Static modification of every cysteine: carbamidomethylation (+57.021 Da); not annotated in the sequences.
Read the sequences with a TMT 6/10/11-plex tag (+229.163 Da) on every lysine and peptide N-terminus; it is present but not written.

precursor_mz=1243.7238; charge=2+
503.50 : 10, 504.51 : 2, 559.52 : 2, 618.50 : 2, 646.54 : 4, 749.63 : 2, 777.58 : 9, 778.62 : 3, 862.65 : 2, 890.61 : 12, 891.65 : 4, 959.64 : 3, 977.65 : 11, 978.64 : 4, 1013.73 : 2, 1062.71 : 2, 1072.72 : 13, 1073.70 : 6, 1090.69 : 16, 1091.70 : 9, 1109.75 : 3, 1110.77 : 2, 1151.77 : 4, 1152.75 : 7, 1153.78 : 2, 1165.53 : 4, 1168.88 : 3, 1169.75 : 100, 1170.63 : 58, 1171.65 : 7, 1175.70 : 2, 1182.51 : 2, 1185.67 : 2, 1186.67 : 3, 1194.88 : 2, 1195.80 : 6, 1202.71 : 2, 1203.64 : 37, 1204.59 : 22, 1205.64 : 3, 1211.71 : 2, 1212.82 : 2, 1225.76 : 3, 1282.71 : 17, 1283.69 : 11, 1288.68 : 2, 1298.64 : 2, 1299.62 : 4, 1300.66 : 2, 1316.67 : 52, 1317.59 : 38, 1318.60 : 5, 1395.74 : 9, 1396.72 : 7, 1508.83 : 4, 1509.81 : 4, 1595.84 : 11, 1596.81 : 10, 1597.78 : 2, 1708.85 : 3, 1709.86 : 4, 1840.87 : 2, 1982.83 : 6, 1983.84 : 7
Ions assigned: y4 at 503.50, y7 +PKD at 1072.72, y8 +P at 1169.75, y9 +I at 1282.71, y11 +LI at 1508.83, y12 +S at 1595.84, b5 at 646.54, b6 +M at 777.58, b7 +I at 890.61, b8 +S at 977.65, b9 +L at 1090.69, b10 +I at 1203.64, b11 +I at 1316.67, y8-H2O at 1151.77, y8-NH3 at 1152.75, b8-H2O at 959.64, b10-H2O at 1185.67, b10-NH3 at 1186.67, b11-H2O at 1298.64, a6 at 749.63, a7 at 862.65, a9 at 1062.71, y10 or b12-H2O at 1395.74, y4 iso1 at 504.51, b6 iso1 at 778.62, b7 iso1 at 891.65, b8 iso1 at 978.64, b9 iso1 at 1091.70, y8-NH3 iso1 at 1153.78, y8 iso1 at 1170.63, b10 iso1 at 1204.59, y9 iso1 at 1283.69, b11 iso1 at 1317.59, y11 iso1 at 1509.81, y12 iso1 at 1596.81
Potential peptides:
- GNGTSMISLIIPPKDQISR picked at isotope +1 (prob. 0.99)
Modifications: only the fixed ones | Molecular formula: C103[13C]8H191N27[15N]2O32S | Monoisotopic mass: 2484.4140 Da | Protein's organism: Homo sapiens

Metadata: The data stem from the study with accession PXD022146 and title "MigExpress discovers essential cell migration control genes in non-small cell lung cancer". Sample: Homo sapiens. The sample: material: cultured cells (cell lysate); medium: RPMI with 10% FBS. Digestion: trypsin. Acquisition details: instrument Orbitrap Fusion Lumos, fragmentation CID. Fragment m/z values are accurate only to about 0.5.